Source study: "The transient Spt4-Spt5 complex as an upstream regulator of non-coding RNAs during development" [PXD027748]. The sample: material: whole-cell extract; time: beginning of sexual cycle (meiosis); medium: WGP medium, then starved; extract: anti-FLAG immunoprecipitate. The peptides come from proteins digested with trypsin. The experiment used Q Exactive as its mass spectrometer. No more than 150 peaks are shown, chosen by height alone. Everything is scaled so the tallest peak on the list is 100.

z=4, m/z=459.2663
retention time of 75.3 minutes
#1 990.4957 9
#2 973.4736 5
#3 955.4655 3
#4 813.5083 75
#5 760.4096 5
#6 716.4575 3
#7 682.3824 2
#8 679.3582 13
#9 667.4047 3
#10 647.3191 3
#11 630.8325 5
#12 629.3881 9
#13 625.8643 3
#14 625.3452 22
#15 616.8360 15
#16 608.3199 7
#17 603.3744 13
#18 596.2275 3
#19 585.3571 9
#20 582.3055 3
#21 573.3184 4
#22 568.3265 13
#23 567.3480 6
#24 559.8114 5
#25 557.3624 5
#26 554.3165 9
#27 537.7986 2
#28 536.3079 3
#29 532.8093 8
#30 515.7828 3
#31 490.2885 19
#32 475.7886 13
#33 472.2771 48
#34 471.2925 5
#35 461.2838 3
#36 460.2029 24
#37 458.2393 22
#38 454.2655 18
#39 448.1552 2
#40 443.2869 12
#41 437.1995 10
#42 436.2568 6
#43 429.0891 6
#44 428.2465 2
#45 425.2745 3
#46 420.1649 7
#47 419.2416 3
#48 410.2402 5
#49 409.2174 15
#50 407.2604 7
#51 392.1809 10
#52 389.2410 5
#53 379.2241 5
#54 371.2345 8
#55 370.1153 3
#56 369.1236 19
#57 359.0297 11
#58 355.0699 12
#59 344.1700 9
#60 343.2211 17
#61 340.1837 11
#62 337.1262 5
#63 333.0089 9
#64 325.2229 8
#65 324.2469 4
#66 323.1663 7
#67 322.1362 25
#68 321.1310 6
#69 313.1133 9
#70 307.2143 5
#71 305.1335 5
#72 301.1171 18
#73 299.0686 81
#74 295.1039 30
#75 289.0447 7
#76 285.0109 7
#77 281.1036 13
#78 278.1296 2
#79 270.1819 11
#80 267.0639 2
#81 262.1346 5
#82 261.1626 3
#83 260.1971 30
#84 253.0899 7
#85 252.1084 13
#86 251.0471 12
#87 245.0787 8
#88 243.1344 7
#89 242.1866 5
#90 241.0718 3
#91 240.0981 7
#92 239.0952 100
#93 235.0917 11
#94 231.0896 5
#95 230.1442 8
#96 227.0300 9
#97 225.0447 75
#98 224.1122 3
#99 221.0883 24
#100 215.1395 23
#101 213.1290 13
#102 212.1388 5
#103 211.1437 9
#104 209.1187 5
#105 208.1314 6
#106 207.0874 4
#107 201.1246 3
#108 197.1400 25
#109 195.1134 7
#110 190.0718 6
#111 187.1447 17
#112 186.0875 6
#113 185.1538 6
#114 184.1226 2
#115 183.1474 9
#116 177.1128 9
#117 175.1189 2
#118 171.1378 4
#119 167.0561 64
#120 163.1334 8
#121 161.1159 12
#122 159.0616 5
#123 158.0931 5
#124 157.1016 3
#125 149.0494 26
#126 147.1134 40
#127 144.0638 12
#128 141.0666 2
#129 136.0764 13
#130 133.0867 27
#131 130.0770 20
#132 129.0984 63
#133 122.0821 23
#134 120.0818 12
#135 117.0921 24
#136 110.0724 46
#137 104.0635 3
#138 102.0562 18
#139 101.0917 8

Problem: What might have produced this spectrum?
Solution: KTLEINANHPILTELK (near certain, 99%)

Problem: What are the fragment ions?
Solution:
813.5083: y7
472.2771: b4
110.0724: imm H
147.1134: y1
260.1971: y2
625.3452: y11++
490.2885: y4
454.2655: b4-H2O
102.0562: imm E
616.8360: y11-NH3++
568.3265: y10++
475.7886: y8++
603.3744: y5
585.3571: b5
554.3165: internal PILTE
325.2229: b3-H2O
371.2345: y3-H2O
532.8093: y9++
407.2604: y7++
567.3480: b5-H2O
559.8114: b10++
379.2241: y10+++
212.1388: b2-H2O
389.2410: y3
242.1866: y2-H2O
425.2745: internal PILT
667.4047: internal PILTEL
716.4575: y6
682.3824: b6-NH3

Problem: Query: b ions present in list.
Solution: b4, b5 and b10.